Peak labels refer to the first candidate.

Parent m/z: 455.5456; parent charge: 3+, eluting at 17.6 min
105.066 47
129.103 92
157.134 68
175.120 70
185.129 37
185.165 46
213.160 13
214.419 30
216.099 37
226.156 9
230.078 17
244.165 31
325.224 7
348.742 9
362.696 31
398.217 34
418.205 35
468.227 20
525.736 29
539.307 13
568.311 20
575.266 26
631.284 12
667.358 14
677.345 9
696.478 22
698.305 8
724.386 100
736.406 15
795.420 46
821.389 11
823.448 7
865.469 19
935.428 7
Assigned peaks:
y1	175.120
b2	216.099
y4	418.205
y9(2+)	468.227
y10(2+)	525.736
y11(2+)	575.266
y6	677.345
y8	821.389
y9	935.428
Potential peptides:
1. SQVDNGSMKGGER	99%
PTMs: none
Chemical formula: C52H89N19O22S
Explained intensity: 24%
Bond coverage: 7 of 12
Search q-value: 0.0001
From protein: Transcription termination factor 2 (Ttf2, Q5NC05)
Species: Mus musculus
Measured neutral mass: 1363.615 Da

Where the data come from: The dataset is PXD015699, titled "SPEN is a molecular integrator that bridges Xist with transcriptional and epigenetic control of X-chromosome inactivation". Derived from Mus musculus. Sample conditions: material: nuclear extract; extract: GFP-trap immunoprecipitate. The protein sample was treated with trypsin for digestion. Fragmentation was carried out by HCD, with Q Exactive HF-X as the instrument.